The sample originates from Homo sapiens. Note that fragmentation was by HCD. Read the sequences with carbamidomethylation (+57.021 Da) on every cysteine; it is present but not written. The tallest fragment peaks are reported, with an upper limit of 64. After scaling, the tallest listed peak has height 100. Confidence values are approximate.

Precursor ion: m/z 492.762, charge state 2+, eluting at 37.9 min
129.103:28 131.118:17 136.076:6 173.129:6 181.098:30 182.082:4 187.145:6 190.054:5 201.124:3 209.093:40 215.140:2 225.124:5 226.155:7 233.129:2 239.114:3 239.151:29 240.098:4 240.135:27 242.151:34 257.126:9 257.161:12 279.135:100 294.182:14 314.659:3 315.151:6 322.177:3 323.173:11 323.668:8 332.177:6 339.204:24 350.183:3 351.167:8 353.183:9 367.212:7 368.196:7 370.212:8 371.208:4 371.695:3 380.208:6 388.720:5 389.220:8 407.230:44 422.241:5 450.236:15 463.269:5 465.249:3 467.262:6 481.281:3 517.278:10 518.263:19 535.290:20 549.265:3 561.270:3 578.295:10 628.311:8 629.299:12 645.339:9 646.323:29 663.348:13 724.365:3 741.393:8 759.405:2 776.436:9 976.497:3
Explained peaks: {"y2": 279.135, "y3": 407.230, "b2": 209.093, "LQ internal": 242.151, "a2": 181.098, "y5-NH3": 646.323, "PLQ internal": 339.204, "y4": 535.290, "y4-NH3": 518.263, "b4": 450.236, "a3": 294.182, "y5": 663.348, "QK internal": 257.161, "y4-H2O": 517.278, "b5": 578.295, "QQ internal": 257.126, "y6": 776.436, "y3-H2O": 389.220, "LQQ internal": 370.212, "y5-NH3++": 323.668, "KP internal": 226.155, "y6-NH3++": 380.208, "immonium Y": 136.076, "PLQQ internal": 467.262, "y5++": 332.177, "y6++": 388.720, "a4": 422.241, "y1": 182.082, "b3": 322.177, "b5-NH3": 561.270, "y6-NH3": 759.405}
Candidate: [Gln->pyro-Glu]-QPLQQKPY
Match confidence: 99%
Could also be: nothing close
Mods: cyclisation to pyroglutamate on the N-terminus
Chemical formula: C46H69N11O13
Protein: m7GpppN-mRNA hydrolase (DCP2, Q8IU60)
Protein positions: 294-301
Protein's organism: Homo sapiens